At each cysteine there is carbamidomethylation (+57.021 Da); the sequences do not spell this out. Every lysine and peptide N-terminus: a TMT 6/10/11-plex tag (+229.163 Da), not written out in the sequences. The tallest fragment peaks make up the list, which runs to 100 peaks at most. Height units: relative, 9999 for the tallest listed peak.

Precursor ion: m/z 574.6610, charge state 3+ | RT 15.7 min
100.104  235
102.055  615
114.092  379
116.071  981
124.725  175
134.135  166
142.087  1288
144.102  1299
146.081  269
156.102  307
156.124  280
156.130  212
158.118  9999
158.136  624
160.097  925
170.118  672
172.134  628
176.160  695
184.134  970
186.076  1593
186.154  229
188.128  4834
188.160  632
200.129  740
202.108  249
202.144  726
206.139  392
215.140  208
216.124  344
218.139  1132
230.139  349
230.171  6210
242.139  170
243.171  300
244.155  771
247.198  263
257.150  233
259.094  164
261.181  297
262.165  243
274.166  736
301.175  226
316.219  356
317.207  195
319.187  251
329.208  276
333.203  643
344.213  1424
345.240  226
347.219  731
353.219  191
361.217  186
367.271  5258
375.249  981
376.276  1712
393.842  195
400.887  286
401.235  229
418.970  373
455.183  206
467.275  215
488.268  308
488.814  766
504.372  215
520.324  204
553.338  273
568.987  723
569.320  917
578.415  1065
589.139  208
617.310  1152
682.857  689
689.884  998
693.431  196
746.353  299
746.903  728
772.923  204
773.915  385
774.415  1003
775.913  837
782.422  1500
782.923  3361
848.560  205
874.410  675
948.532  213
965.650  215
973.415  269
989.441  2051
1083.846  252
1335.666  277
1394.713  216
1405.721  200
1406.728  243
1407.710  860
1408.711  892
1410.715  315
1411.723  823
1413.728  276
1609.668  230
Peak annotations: 376.276: y1 +K, 367.271: y2^2 +K, 848.560: y3 +D, 488.814: y4^2 +Q, 553.338: y5^2 +E, 689.884: y8^2 +GSE, 344.213: b1 +N, 401.235: b2 +G, 488.268: b3 +S, 617.310: b4 +E, 746.353: b5 +E, 874.410: b6 +Q, 989.441: b7 +D, 316.219: a1, 568.987: prec-NH3^3, 102.055: imm(E), 230.171: tag ion, 569.320: prec-NH3^3 M+1
Putative peptide: NGSEEQDKK
Confidence: near certain
Other candidates: n/a
Calculated mass: 1720.9564 Da
Error: +2.8 ppm
Intensity explained: 30%
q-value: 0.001
Protein match: Kinectin (Ktn1, Q61595)
Residues: 174-182
Taxon: Mus musculus
Observed mass: 1720.961 Da
Residues the ladder does not order: none

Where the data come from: Species: Mus musculus. Sample conditions: strain: C57BL/6 background; material: tibialis anterior muscle; health: mixed: healthy and Duchenne muscular dystrophy models; time: 80 weeks of age; multiplexed genotypes: wild type, mdx, mdx52 (3 mice each); fraction: IEF fraction 65. The proteins underwent trypsin digestion. Fragmentation: HCD; instrument: Q Exactive.